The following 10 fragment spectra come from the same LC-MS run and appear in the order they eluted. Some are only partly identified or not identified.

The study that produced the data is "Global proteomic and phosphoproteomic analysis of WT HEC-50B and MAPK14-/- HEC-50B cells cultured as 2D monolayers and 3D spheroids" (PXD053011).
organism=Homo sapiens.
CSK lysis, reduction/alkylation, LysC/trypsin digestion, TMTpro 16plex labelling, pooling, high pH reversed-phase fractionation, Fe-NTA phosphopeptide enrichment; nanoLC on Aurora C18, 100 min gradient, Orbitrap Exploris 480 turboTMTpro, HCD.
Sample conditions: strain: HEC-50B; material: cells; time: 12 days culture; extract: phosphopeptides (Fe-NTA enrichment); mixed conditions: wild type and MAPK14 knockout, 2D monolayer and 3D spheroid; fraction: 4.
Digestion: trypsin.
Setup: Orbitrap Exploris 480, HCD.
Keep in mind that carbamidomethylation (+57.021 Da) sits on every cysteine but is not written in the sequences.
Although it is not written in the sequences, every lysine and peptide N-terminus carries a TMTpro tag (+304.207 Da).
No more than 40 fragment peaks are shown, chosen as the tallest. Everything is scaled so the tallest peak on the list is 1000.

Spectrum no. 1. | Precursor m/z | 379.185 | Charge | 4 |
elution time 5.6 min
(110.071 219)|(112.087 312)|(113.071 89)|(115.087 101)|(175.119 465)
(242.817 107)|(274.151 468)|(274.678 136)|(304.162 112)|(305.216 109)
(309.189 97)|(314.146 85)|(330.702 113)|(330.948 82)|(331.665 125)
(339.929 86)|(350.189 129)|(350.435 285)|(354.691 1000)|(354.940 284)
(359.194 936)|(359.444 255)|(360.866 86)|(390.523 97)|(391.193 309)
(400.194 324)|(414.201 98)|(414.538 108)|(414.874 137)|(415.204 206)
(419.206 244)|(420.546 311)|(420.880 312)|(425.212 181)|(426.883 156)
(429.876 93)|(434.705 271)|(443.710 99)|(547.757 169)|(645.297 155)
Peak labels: 110.07 H immonium | 112.09 R-NH3 immonium | 175.12 y1 | 274.15 y4^2+ | 274.68 b2^2+ | 304.16 y2 | 305.22 cleaved tag | 309.19 b3-H3PO4^2+ | 331.67 y5^2+ | 354.69 p-H3PO4^4+ | 354.94 p-H3PO4^4+ M+1 | 391.19 y3 | 400.19 y6^2+ | 434.71 y7-H3PO4^2+ | 645.30 y5-NH3
Putative peptide: SRS[Phospho]HDRSER (confidence 0.80); or S[Phospho]RSHDRSER (confidence 0.20)
Neutral mass: 1512.711 Da

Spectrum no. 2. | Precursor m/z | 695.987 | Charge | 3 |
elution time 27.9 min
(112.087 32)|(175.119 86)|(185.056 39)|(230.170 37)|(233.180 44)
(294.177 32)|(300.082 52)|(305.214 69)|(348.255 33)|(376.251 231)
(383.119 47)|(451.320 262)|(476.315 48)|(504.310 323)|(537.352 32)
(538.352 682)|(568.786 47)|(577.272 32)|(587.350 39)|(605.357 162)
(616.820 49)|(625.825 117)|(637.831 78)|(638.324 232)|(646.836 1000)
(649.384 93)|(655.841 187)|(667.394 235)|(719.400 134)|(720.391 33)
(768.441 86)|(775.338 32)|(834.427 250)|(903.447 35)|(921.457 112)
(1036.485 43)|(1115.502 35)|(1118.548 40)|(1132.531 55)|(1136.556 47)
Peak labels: 305.21 cleaved tag | 348.26 a1 | 376.25 b1 | 451.32 y1 | 476.32 a2 | 504.31 b2 | 538.35 y2 | 587.35 b3-H2O | 605.36 b3 | 649.38 y3-H2O | 667.39 y3 | 719.40 b4 | 768.44 y4 | 834.43 b5 | 903.45 b6-H2O | 921.46 b6 | 1036.49 b7
Putative peptide: AQTNDSDS[Phospho]DTESK (confidence 0.98)
Calculated monoisotopic mass: 2084.9396 Da
Intensity explained: 54%
Neutral mass: 2084.939 Da

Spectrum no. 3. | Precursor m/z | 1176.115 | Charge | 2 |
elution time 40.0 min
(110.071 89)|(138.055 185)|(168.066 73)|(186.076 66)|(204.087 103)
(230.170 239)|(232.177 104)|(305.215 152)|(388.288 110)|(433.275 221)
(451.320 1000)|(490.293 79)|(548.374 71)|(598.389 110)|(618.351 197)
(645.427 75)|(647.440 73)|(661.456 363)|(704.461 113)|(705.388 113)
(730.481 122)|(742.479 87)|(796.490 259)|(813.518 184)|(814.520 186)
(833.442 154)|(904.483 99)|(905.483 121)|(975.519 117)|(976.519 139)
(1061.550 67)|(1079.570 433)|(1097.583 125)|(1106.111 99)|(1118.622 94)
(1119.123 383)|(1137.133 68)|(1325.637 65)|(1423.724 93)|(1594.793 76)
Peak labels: 305.22 cleaved tag | 433.28 b1 | 451.32 y1 | 490.29 b2 | 618.35 b3 | 661.46 y3 | 705.39 b4 | 730.48 y4-H3PO4 | 833.44 b5 | 904.48 b6 | 975.52 b7 | 976.52 b7 M+1 | 1097.58 y7-H2O
Putative peptide: QGQSQAASSSSVTS[Phospho]PIK (confidence 0.90)
Calculated monoisotopic mass: 2350.2027 Da
Intensity explained: 44%
Neutral mass: 2350.215 Da

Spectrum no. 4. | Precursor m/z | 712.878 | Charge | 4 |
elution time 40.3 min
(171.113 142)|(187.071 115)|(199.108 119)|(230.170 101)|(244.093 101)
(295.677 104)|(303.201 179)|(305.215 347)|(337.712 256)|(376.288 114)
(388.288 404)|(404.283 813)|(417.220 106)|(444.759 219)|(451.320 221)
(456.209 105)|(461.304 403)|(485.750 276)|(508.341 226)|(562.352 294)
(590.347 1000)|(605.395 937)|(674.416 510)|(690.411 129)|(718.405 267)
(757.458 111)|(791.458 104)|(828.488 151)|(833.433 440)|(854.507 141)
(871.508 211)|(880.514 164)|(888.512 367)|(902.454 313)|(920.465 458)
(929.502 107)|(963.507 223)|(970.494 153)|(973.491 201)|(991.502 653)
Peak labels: 171.11 PT-CO internal | 187.07 GE internal | 199.11 PT internal | 244.09 QD internal | 303.20 y3^2+ | 305.22 cleaved tag | 337.71 y4-H3PO4^2+ | 376.29 a1 | 404.28 b1 | 451.32 y1 | 456.21 PTQE internal | 461.30 b2 | 485.75 y6^2+ | 508.34 y2 | 562.35 a3 | 590.35 b3 | 605.40 y3 | 674.42 y4-H3PO4 | 690.41 a4 | 718.41 b4 | 791.46 TQEK internal | 833.43 b5 | 880.51 y11-H3PO4^2+ | 888.51 PTQEK internal | 902.45 b6-H2O | 920.47 b6 | 929.50 y11^2+ | 963.51 a7 | 970.49 y6 | 973.49 b7-H2O | 991.50 b7
Putative peptide: VGEQDSAPTQEKPTS[Phospho]PGK (confidence 0.99)
Calculated monoisotopic mass: 2847.4837 Da
Intensity explained: 86%
Neutral mass: 2847.483 Da

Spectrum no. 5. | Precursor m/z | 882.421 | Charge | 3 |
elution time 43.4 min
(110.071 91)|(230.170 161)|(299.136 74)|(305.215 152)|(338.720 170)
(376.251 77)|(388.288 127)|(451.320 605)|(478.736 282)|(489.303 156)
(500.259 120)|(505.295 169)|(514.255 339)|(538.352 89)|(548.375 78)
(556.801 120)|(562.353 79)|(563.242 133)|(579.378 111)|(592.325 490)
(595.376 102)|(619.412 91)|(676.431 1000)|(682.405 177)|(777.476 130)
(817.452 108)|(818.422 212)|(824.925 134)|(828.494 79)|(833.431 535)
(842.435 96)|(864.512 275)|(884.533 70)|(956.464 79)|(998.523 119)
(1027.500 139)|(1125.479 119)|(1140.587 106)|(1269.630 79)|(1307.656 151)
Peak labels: 305.22 cleaved tag | 338.72 y3^2+ | 376.25 b1 | 451.32 y1 | 505.30 b2 | 562.35 y2-NH3 | 579.38 y2 | 592.33 b3 | 676.43 y3 | 777.48 y4 | 818.42 b5 | 864.51 y5 | 1125.48 b8-H3PO4
Putative peptide: AESPES[Phospho]S[Phospho]AIESTQSTPQK (confidence 0.80)
Neutral mass: 2644.241 Da

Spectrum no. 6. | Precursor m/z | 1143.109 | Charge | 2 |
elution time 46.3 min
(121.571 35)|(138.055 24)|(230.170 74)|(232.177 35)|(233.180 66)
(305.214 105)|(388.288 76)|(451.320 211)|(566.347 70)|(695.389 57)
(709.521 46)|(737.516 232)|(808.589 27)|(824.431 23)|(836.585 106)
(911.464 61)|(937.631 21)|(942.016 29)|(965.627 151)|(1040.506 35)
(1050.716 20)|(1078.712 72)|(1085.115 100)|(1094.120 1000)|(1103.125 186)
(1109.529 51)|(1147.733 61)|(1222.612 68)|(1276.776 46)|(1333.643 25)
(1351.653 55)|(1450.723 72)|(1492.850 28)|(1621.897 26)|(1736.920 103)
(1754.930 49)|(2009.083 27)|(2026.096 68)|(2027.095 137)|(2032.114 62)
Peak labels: 305.21 cleaved tag | 451.32 y1 | 566.35 y2 | 695.39 y3 | 709.52 a1 | 737.52 b1 | 808.59 a2 | 824.43 y4 | 836.59 b2 | 911.46 y5 | 937.63 a3 | 965.63 b3 | 1040.51 y6 | 1050.72 a4 | 1078.71 b4 | 1094.12 p-H3PO4^2+ | 1109.53 y7-H3PO4 | 1147.73 b5-H3PO4 | 1222.61 y8-H3PO4 | 1276.78 b6-H3PO4 | 1351.65 y9-H3PO4 | 1450.72 y10-H3PO4 | 1492.85 b8-H3PO4 | 1621.90 b9-H3PO4 | 1736.92 b10-H3PO4
Putative peptide: KVELS[Phospho]ESEEDK (confidence 0.99)
Calculated monoisotopic mass: 2284.2021 Da
Intensity explained: 73%
Neutral mass: 2284.203 Da

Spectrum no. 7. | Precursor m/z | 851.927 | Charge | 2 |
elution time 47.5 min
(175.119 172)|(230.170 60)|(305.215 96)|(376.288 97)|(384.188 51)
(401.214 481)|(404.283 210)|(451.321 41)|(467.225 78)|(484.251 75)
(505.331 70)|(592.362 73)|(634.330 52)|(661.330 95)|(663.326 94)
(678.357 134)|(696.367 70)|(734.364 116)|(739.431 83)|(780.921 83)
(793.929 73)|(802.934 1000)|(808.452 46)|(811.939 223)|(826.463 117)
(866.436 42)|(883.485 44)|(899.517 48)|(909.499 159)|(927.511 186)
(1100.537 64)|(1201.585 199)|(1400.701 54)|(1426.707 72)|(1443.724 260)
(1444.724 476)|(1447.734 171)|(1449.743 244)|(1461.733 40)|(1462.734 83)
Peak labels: 175.12 y1 | 305.22 cleaved tag | 376.29 a1 | 384.19 y3-NH3 | 401.21 y3 | 404.28 b1 | 484.25 y4-H3PO4 | 505.33 b2 | 592.36 b3 | 678.36 y6-H3PO4 | 739.43 b4 | 802.93 p-H3PO4^2+ | 808.45 b5-H2O | 826.46 b5 | 866.44 y8-H3PO4 | 899.52 a6 | 909.50 b6-H2O | 927.51 b6 | 1100.54 y10-H3PO4 | 1201.59 y11-H3PO4
Putative peptide: VTSFSTPPT[Phospho]PER (confidence 0.90)
Calculated monoisotopic mass: 1701.8300 Da
Intensity explained: 58%
Neutral mass: 1701.839 Da

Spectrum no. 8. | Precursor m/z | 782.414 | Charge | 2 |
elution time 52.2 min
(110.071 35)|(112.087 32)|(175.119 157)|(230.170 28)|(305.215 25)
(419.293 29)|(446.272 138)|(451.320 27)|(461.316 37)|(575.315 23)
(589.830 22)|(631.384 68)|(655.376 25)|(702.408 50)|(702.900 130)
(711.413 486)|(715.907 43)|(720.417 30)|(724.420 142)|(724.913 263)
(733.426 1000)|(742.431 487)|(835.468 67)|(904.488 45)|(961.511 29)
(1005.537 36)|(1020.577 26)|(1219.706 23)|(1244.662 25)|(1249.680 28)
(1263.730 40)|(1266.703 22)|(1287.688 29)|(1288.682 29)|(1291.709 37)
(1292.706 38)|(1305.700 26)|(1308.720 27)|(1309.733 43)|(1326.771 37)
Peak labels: 112.09 R-NH3 immonium | 175.12 y1 | 305.22 cleaved tag | 446.27 y4 | 461.32 b1 | 575.32 y5 | 589.83 b8-H3PO4^2+ | 631.38 b3-H3PO4 | 733.43 p-H3PO4^2+ | 835.47 y7 | 904.49 y8-H3PO4 | 1005.54 y9-H3PO4 | 1020.58 b6-H3PO4
Putative peptide: RTS[Phospho]FLEGTLR (confidence 0.95)
Calculated monoisotopic mass: 1562.8142 Da
Intensity explained: 43%
Neutral mass: 1562.813 Da

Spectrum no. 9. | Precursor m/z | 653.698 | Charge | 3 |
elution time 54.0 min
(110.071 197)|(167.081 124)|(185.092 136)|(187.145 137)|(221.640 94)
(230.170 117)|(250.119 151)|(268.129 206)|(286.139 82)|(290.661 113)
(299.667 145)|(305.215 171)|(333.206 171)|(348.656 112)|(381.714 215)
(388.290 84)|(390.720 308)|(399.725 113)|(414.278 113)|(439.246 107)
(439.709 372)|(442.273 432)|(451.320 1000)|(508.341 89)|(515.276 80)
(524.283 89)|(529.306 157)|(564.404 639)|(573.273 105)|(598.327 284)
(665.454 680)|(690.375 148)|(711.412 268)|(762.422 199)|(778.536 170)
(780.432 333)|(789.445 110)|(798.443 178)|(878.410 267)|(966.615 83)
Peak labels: 110.07 H immonium | 167.08 SP-H2O internal | 185.09 SP internal | 221.64 b1^2+ | 268.13 PST-H2O internal | 286.14 PST internal | 299.67 b3-H3PO4^2+ | 305.22 cleaved tag | 348.66 b3^2+ | 399.73 b5-H3PO4^2+ | 414.28 a1 | 439.71 b5-H2O^2+ | 442.27 b1 | 451.32 y1 | 529.31 b2 | 564.40 y2 | 598.33 b3-H3PO4 | 665.45 y3 | 711.41 b4-H3PO4 | 778.54 y4 | 798.44 b5-H3PO4 | 878.41 b5-H2O | 966.62 y6
Putative peptide: HSS[Phospho]ISPSTLTLK (confidence 0.95)
Calculated monoisotopic mass: 1958.0735 Da
Intensity explained: 70%
Neutral mass: 1958.072 Da

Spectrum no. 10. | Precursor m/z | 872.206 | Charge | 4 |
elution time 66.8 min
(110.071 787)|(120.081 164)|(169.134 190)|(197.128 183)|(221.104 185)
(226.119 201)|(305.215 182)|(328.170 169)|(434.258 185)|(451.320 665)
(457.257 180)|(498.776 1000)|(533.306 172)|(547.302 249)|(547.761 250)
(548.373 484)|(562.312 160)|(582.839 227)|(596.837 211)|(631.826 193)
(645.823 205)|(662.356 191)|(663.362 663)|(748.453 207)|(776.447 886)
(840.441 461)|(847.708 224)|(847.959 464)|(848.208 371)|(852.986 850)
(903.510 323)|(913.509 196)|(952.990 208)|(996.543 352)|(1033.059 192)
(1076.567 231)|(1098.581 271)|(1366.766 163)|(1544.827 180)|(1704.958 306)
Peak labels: 110.07 H immonium | 169.13 PV-CO internal | 197.13 PV internal | 226.12 PQ internal | 305.22 cleaved tag | 328.17 PVM internal | 434.26 b1 | 451.32 y1 | 457.26 b5^2+ | 498.78 b6-H3PO4^2+ | 547.30 b7-H3PO4^2+ | 547.76 b6^2+ | 548.37 y2 | 562.31 b2 | 596.84 b8-H3PO4^2+ | 645.82 b8^2+ | 662.36 b9-H3PO4^2+ | 663.36 b3 | 748.45 a4 | 776.45 b4 | 847.71 p-H3PO4^4+ | 847.96 p-H3PO4^4+ M+1 | 848.21 p-H3PO4^4+ M+2 | 852.99 y12^2+ | 903.51 y13^2+ | 913.51 b5 | 996.54 b6-H3PO4 | 1033.06 y15^2+ | 1098.58 y16^2+ | 1366.77 y9 | 1704.96 y12
Putative peptide: EQTLHT[Phospho]PVMMQTPQLTSTIMREPK (confidence 0.99)
Calculated monoisotopic mass: 3484.7779 Da
Intensity explained: 84%
Neutral mass: 3484.795 Da